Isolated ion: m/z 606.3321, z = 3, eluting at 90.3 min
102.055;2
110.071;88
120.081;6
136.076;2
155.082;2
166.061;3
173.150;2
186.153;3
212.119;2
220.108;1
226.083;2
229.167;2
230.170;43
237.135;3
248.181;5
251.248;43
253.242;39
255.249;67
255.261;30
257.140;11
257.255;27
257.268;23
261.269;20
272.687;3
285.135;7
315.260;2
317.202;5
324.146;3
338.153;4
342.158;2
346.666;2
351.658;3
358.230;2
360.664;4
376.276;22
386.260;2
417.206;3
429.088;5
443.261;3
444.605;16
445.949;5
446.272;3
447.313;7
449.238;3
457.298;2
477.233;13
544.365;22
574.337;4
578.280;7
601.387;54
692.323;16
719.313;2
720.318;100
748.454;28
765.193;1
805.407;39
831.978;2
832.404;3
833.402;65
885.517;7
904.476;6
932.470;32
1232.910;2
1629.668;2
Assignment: [TMT6plex]-SC[Carbamidomethyl]ENLVHFGPAK[TMT6plex] (very strong)
Bond coverage: 10 of 11 | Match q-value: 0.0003 | Protein's organism: Cyprinodon variegatus | Residues the ladder does not order: E3-N4
Assigned peaks: 102.06 = immonium E | 110.07 = immonium H | 120.08 = immonium F | 155.08 = int. GP | 230.17 = tag ion | 237.14 = int. VH | 257.14 = int. HF-CO | 272.69 = y3^2 | 285.14 = int. HF | 317.20 = b1 | 342.16 = int. HFG | 376.28 = y1 | 443.26 = y6^2 | 447.31 = y2 | 449.24 = a2 | 477.23 = b2 | 544.37 = y3 | 578.28 = a3 | 601.39 = y4 | 692.32 = a4 | 720.32 = b4 | 748.45 = y5 | 805.41 = a5 | 833.40 = b5 | 885.52 = y6 | 904.48 = a6 | 932.47 = b6

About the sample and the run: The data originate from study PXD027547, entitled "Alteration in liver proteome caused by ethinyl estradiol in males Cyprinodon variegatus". organism=Cyprinodon variegatus. Sample details: run type: fraction series; material: liver; sex: male; TMT mix: 5 ethinyl estradiol 100 ng/L pools and 5 solvent control (DMSO) pools; time: 7 days exposure. Digested with trypsin. The spectra were recorded on LTQ Orbitrap Elite.